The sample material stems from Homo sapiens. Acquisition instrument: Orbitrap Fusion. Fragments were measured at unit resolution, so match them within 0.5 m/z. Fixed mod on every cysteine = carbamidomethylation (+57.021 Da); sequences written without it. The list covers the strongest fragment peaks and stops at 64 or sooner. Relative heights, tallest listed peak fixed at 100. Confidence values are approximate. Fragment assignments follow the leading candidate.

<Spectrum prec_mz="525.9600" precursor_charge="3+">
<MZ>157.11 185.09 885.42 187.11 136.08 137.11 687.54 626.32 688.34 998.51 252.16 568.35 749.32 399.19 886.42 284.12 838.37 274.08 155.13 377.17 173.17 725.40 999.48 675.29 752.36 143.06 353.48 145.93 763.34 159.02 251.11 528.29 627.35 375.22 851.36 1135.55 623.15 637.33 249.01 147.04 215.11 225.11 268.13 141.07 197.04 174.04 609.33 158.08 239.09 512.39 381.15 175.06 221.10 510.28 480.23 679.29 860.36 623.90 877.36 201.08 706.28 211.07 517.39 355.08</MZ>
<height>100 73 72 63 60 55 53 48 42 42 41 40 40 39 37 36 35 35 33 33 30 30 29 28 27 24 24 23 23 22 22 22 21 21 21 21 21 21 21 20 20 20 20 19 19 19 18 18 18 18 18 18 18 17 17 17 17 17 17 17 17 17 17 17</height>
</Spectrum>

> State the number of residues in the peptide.
Number of residues: 13.

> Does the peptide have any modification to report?
Reportable modification: yes; a heavy SILAC label on R13.

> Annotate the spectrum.
399.19	y3 +LTR(+10.01)
626.32	y5 +VQ
725.40	y6 +V
885.42	y7 +C
998.51	y8 +L
1135.55	y9 +H
568.35	y9^2
851.36	b7
268.13	y2-H2O
381.15	y3-H2O
510.28	y4-NH3
609.33	y5-NH3
157.11	a2
185.09	y1 or b2
687.54	b12-H2O^2 or y11-H2O^2
627.35	y5 13C
886.42	y7 13C
999.48	y8 13C

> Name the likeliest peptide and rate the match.
ALQQHLCVVQLTR(+10.01), probability 99%

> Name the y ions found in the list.
y3, y5, y6, y7, y8 and y9.